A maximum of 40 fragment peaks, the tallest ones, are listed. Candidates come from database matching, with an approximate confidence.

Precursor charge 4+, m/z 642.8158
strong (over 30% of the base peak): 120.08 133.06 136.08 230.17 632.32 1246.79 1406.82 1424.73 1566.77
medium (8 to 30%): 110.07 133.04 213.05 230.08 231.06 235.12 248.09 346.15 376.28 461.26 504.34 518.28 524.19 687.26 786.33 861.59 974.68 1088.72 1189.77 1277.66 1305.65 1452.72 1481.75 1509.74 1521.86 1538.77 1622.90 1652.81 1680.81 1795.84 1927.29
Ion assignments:
| m/z | ion |
|---|---|
| 376.28 | y1 |
| 504.34 | y2 |
| 861.59 | y3 |
| 974.68 | y4 |
| 1088.72 | y5 |
| 1189.77 | y6 |
| 1246.79 | y7 |
| 1406.82 | y8 |
| 1521.86 | y9 |
| 1622.90 | y10 |
| 235.12 | b2 |
| 524.19 | b4 |
| 687.26 | b5 |
| 786.33 | b6 |
| 346.15 | b3-H2O |
| 110.07 | imm H |
| 133.04 | imm C(cam) |
| 136.08 | imm Y |
| 230.17 | tag ion |
Interpretation: HPEC(+57.02)YVC(+57.02)TDC(+57.02)GTNLK(+229.16)QK(+229.16)
Posterior probability: 0.99
Mods: carbamidomethylation on C4, carbamidomethylation on C7, carbamidomethylation on C10, a TMT 6/10/11-plex tag on K15 and a TMT 6/10/11-plex tag on K17
Precursor mass error: +0.2 ppm
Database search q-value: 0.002
Protein's organism: Homo sapiens
Stretches of unproven order: H1-P2, E3-C4

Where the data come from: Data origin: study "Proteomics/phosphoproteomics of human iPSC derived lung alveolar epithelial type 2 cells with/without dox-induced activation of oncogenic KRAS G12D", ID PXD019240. The sample comes from Homo sapiens. Tryptic digestion, TMT 10-plex labelling of eight samples, pooling, basic reversed-phase HPLC into 12 fractions; each fraction analysed directly for proteome and after phosphopeptide enrichment; HCD on Q Exactive HF-X; MaxQuant/Andromeda peak lists. Sample conditions: strain: iPSC line with NKX2-1 GFP and SFTPC tdTomato reporters; material: iPSC-derived alveolar epithelial type 2 cells; genotype: doxycycline-inducible KRAS G12D in AAVS1; extract: whole proteome; tmt mix: doxycycline vs vehicle. Protein cleavage by trypsin. MS used: Q Exactive HF-X. Fragments with a clear isotope pattern were recalculated as singly charged ions.